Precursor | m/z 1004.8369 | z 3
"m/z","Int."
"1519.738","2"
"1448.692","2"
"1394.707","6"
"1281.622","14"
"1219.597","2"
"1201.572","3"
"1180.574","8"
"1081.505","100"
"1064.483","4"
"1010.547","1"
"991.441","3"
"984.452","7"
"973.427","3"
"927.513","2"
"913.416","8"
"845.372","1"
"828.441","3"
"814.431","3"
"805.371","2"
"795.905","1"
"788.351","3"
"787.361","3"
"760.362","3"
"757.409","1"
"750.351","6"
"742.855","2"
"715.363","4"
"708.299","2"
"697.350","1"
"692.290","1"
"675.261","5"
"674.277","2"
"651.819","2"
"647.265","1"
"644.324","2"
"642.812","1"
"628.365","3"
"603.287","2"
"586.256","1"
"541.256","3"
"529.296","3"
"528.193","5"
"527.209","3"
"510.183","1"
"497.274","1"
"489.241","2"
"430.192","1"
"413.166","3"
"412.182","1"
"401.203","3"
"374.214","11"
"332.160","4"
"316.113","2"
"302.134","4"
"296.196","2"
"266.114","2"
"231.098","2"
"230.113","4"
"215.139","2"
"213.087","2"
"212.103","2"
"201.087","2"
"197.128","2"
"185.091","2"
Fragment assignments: y3 374.214; y4 489.241; y5 603.287; y6 750.351; y7 913.416; y8 984.452; y9 1081.505; y9²⁺ 541.256; y10 1180.574; y11 1281.622; y12 1394.707; b2 230.113; b4 430.192; b6 692.290; b7 805.371; b9 991.441; b13 1448.692; b14 1519.738; b14²⁺ 760.362; y5-NH3 586.256; y9-NH3 1064.483; b2-H2O 212.103; b2-NH3 213.087; b4-H2O 412.182; b4-NH3 413.166; b5-H2O 527.209; b5-NH3 528.193; b6-H2O 674.277; b6-NH3 675.261; b7-H2O 787.361; b7-NH3 788.351; b8-NH3 845.372; b9-H2O 973.427; b11-NH3 1201.572; b12-NH3²⁺ 651.819; VP internal 197.128; AE internal 201.087; IT internal 215.139; TE internal 231.098; TAE internal 302.134; AED internal 316.113; PAY internal 332.160; VTEA internal 401.203; PAYFND internal 708.299
Interpretation: QTAEDFLGEKVTEAVITVPAYFNDAQR, 99%
Calculated mass: 3011.4876 Da
Backbone bonds with an ion: 17 of 26
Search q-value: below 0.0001
From protein: Chaperone protein DnaK (dnaK, Q8KEP3)
Species: Chlorobaculum tepidum
Precursor neutral mass: 3011.489 Da

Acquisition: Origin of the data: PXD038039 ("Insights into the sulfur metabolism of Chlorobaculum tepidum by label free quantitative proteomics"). This one is from Chlorobaculum tepidum TLS. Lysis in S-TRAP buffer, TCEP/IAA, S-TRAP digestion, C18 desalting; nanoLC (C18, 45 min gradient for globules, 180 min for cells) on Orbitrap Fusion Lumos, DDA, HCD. Recorded for this sample: material: whole cell lysate; time: 40 hours post incubation. The proteins had been digested by trypsin. Ion dissociation was performed by HCD.